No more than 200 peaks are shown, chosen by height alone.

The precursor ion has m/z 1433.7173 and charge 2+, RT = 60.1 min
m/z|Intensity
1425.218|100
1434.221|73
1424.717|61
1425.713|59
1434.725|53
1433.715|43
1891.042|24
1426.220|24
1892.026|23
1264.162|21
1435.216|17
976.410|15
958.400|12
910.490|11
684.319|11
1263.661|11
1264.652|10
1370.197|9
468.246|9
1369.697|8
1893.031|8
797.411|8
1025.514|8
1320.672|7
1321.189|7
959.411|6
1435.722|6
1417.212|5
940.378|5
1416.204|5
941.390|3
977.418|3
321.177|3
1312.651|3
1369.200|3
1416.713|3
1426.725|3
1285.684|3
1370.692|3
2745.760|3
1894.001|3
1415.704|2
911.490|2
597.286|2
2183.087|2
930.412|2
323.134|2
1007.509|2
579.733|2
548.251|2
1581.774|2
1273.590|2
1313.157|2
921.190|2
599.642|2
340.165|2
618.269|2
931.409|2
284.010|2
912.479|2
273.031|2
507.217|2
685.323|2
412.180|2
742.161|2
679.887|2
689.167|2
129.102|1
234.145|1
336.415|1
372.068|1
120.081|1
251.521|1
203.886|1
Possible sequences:
* EPNPQGESHPPLNLAFLDILSEFSSK	99%
Calculated monoisotopic mass: 2865.4185 Da
Mass error: +0.5 ppm
Matched intensity: 85%
Cleavages seen: 13 of 25
From protein: Cohesin subunit SA-2 (STAG2, Q8N3U4)
Protein's organism: Homo sapiens
Neutral mass: 2865.420 Da
Annotated peaks: [(1425.22, "parent-18^2+ M+1"), (1434.22, "parent^2+ M+1"), (1424.72, "parent-18^2+"), (1425.71, "parent-18^2+ M+2"), (1434.73, "parent^2+ M+2"), (1433.72, "parent^2+"), (1891.04, "y17"), (1426.22, "parent-18^2+ M+3"), (1264.16, "y23^2+ M+1"), (1435.22, "parent^2+ M+3"), (976.41, "b9"), (958.40, "b9-18"), (910.49, "y8"), (684.32, "y6"), (1263.66, "y23^2+"), (1264.65, "y23^2+ M+2"), (1370.20, "y25^2+ M+2"), (468.25, "y4"), (1369.70, "y25^2+ M+1"), (797.41, "y7"), (1025.51, "y9"), (1320.67, "y24^2+"), (959.41, "b9-18 M+1"), (977.42, "b9 M+1"), (321.18, "y3"), (1369.20, "y25^2+"), (1285.68, "y11"), (1370.69, "y25^2+ M+3"), (911.49, "y8 M+1"), (597.29, "y5"), (2183.09, "b20"), (323.13, "b3-18"), (1007.51, "y9-18"), (548.25, "b5-18"), (1581.77, "b15"), (340.17, "int NPQ"), (685.32, "y6 M+1"), (412.18, "int PQGE"), (129.10, "y1-18"), (234.15, "y2"), (120.08, "immonium F")]

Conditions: Sample: Homo sapiens. Proteins were proteolysed with trypsin. The method of fragmentation was HCD.